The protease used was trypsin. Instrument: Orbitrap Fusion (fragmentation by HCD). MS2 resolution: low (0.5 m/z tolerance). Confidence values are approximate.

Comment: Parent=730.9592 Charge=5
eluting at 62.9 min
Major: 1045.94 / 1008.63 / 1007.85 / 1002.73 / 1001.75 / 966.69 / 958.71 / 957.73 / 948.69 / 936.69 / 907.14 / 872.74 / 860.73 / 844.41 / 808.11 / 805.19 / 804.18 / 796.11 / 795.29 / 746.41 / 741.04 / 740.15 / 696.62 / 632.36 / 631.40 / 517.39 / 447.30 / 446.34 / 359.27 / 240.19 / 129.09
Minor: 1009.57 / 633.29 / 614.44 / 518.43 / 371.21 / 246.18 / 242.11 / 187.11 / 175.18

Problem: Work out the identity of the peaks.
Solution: y1 175.18, y2 246.18, y3 359.27, y4 446.34, y5 517.39, y6 631.40, y7 746.41, y12(2+) 696.62, y13(2+) 740.15, y14(2+) 804.18, y15(2+) 860.73, b3 371.21, b13(2+) 808.11, b14(2+) 872.74, b16(2+) 966.69, b2-H2O 240.19, b15-H2O(2+) 907.14, b16-H2O(2+) 957.73, y4+i 447.30, y5+i 518.43

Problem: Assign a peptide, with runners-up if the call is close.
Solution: EKLQEEMLQREEAESTLQSFRQDVDNASLAR
Match confidence: 0.99

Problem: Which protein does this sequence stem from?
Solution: Vimentin (Vim, P20152), residues 187 to 217.